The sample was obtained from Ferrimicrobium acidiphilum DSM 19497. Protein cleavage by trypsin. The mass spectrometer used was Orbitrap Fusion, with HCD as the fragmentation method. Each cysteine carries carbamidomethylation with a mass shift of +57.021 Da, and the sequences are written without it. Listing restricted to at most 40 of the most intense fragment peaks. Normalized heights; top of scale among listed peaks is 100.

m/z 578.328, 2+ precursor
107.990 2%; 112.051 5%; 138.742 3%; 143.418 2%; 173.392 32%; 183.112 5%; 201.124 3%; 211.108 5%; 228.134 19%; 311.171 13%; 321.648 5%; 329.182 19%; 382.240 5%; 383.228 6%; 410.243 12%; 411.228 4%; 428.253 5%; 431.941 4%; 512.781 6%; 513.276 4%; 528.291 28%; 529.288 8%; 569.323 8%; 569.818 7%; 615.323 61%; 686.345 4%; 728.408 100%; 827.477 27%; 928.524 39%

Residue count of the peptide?
A total of 10 residues.

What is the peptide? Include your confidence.
1) LNTVLSPQQR, 99%

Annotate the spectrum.
y4 at 528.291; y5 at 615.323; y6 at 728.408; y7 at 827.477; y8 at 928.524; b2 at 228.134; b3 at 329.182; b4 at 428.253; y9-H2O 2+ at 512.781; y9-NH3 2+ at 513.276; b2-NH3 at 211.108; b3-H2O at 311.171; b4-H2O at 410.243; b4-NH3 at 411.228; precursor-H2O 2+ at 569.323; precursor-NH3 2+ at 569.818; TV-H2O internal at 183.112; TV internal at 201.124

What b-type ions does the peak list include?
b2, b3 and b4.

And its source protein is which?
2-phospho-L-lactate guanylyltransferase (cofC, A0A0D8FYK8), residues 23 to 32.

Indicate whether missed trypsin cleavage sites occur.
Zero missed sites.

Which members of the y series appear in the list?
y4, y5, y6, y7 and y8.